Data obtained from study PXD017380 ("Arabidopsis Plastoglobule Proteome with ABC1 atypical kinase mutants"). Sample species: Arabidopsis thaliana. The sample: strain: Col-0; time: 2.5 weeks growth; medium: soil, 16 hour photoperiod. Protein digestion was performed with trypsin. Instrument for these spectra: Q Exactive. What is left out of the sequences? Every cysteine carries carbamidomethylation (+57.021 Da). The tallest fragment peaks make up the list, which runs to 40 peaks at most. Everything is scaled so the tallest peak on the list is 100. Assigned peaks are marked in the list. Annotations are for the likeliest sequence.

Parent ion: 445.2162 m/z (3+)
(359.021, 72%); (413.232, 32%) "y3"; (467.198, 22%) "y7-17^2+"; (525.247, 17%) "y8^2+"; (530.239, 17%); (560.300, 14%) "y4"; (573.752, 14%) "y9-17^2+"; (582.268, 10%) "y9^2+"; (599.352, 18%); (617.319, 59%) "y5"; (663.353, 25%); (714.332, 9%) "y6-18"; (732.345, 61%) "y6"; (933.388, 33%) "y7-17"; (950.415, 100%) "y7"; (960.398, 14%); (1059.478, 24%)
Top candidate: GLNVW(diox)DGFTHR
Match probability: 0.90
Molecular formula: C59H84N18O18; Calculated mass: 1332.6211 Da; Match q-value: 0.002; Neutral mass: 1332.627 Da